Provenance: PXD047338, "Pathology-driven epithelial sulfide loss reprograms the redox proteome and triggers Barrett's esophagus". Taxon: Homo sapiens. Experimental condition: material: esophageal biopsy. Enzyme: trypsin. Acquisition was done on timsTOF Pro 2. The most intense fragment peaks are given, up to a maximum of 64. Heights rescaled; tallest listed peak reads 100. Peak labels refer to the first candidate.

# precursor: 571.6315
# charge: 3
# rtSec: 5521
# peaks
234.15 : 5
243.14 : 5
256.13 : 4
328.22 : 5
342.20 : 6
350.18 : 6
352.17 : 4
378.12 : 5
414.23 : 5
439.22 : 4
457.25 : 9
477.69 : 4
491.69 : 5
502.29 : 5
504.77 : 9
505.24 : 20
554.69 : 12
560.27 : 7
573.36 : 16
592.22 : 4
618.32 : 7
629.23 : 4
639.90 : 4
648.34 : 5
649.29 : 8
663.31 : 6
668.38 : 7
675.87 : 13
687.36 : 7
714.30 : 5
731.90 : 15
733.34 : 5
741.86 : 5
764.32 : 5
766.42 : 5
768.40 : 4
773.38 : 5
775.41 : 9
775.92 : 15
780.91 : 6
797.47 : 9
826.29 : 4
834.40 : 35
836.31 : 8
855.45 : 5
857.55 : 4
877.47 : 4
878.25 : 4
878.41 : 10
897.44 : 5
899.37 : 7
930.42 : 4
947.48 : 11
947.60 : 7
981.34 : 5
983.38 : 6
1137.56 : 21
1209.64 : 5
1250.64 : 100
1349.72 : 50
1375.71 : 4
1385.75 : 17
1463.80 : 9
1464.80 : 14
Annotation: 439.22 is y8-H2O^2 | 504.77 is y9^2 | 560.27 is y10-H2O^2 | 687.36 is b6-H2O | 731.90 is y13^2 | 766.42 is y14-H2O^2 | 775.41 is y14^2 | 775.92 is y14^2 isotope | 878.41 is y8-NH3 | 1137.56 is y10 | 1250.64 is y11 | 1349.72 is y12
Best hit: YSLVLELSDSGAFRR, 90%
Modifications: none | Elemental formula: C76H121N21O24 | Precursor mass error: -9.7 ppm | Bonds covered: 6 of 14 | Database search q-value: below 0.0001 | Protein: Adipocyte plasma membrane-associated protein (APMAP, Q9HDC9) | Residues whose order the peaks leave open: L7-R15
Probably mixed in: LQLEAVNITDLSENR, 3+, precursor 572.30. Ions: 618.32 is y5 | 733.34 is y6 | 834.40 is y7 | 947.48 is y8